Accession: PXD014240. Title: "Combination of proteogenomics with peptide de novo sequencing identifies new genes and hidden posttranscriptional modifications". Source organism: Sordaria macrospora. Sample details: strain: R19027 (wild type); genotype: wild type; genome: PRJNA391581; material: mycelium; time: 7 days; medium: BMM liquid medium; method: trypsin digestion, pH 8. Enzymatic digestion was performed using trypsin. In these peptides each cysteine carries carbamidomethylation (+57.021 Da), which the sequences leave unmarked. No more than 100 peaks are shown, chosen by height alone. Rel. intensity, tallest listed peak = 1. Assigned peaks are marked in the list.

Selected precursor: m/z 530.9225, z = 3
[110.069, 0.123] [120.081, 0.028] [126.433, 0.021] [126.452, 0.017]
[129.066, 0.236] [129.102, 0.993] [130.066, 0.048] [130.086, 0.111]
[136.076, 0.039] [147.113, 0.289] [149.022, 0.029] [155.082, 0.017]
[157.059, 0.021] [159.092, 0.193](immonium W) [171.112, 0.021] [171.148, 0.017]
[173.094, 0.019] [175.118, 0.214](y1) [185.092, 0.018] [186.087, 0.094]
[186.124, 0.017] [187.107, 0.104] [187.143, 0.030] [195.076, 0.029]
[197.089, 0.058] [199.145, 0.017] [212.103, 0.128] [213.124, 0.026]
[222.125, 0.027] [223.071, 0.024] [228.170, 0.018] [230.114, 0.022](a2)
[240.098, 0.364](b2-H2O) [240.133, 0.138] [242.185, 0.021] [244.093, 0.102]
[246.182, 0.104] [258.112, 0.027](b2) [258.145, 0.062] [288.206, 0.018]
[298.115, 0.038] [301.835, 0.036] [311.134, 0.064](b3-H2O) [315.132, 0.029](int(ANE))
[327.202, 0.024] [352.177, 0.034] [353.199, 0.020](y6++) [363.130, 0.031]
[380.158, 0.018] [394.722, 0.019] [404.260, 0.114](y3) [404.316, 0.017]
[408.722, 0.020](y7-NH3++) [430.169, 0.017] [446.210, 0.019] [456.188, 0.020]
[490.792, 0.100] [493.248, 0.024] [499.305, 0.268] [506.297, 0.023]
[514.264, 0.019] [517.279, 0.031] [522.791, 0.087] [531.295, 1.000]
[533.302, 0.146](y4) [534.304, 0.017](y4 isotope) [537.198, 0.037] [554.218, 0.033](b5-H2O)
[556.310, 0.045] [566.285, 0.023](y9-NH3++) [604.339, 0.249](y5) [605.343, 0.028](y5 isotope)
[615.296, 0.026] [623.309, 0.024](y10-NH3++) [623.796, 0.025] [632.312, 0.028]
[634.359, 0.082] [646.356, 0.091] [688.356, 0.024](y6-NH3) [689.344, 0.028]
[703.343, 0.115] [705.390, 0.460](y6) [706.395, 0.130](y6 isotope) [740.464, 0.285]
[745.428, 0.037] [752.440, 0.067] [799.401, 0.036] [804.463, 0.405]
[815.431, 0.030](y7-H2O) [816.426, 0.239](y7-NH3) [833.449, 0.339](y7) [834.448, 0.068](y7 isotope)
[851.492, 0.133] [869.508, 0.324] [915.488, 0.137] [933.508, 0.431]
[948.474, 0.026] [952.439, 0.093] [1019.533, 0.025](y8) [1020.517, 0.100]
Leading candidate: EQANEWQTAETKR
Estimated confidence: very high, 99%
Not ruled out: none
Modified residues: none | Chemical formula: C66H103N21O25 | Monoisotopic mass: 1589.7434 Da | Precursor mass error: +1.4 ppm | Matched intensity: 28% | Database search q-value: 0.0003 | Protein match: Uncharacterized protein (SMACR_01977, A0A8S8ZPR4) | Position in protein: 373-385 | Protein's organism: Sordaria macrospora | Measured neutral mass: 1589.746 Da | Residues whose order the peaks leave open: E1-Q2, A3-E5, T11-K12